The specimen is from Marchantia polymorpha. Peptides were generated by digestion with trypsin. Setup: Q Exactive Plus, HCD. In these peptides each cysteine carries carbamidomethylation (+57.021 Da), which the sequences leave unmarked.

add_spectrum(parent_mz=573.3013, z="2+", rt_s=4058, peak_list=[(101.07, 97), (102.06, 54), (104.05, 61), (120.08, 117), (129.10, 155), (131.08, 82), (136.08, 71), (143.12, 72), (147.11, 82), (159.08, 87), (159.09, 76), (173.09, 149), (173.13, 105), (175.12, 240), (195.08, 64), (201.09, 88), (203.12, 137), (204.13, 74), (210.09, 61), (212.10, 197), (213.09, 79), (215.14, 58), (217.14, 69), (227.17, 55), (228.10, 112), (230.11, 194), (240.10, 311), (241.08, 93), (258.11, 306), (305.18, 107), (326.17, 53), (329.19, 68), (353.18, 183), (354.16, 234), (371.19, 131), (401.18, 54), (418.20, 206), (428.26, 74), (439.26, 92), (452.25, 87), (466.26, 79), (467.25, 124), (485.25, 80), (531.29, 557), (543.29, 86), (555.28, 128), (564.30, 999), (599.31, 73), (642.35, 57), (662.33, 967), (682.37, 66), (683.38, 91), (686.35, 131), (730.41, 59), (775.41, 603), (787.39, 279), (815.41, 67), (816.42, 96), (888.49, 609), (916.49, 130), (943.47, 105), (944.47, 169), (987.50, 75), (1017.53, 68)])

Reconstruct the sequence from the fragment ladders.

Since the precursor at m/z 573.3013 has charge 2+, its neutral mass is 1144.588 Da.

The y series is read from the C-terminus and starts from water plus a proton (19.018):
y1 175.12: +156.10 = R
y3 418.20: +243.08 = a gap that may be D + Q, or E + N (this step gives no order)
y4 531.29: +113.09 = L/I
y5 662.33: +131.04 = M
y6 775.41: +113.08 = L/I
y7 888.49: +113.08 = L/I
y8 1017.53: +129.04 = E
From the final y ion to the whole peptide (MH+): 128.07 = Q

In the b series, reading runs from the N-terminus and begins at a proton (1.007):
b2 258.11: +257.10 = a gap that may be A + W, or C(+57.02) + P, or E + Q (this step gives no order)
b3 371.19: +113.08 = L/I

Combined: QELLML[243.08]R. These steps give only the mass of each gap. Leu and Ile weigh the same, so both are written L.

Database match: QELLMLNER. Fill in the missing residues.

NE accounts for the 243.08 gap (calc. 243.086).
The whole peptide comes to 1144.591 Da, against 1144.588 measured.

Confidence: 0.99
Fragment matches: y1 at 175.12 | y3 at 418.20 | y4 at 531.29 | y5 at 662.33 | y6 at 775.41 | y7 at 888.49 | y8 at 1017.53 | b2 at 258.11 | b3 at 371.19 | y3-NH3 at 401.18 | b2-H2O at 240.10 | b2-NH3 at 241.08 | b3-H2O at 353.18 | b3-NH3 at 354.16 | b4-H2O at 466.26 | b4-NH3 at 467.25 | a1 at 101.07 | a2 at 230.11 | precursor-H2O 2+ at 564.30 | int. LL at 227.17 | E immonium at 102.06 | M immonium at 104.05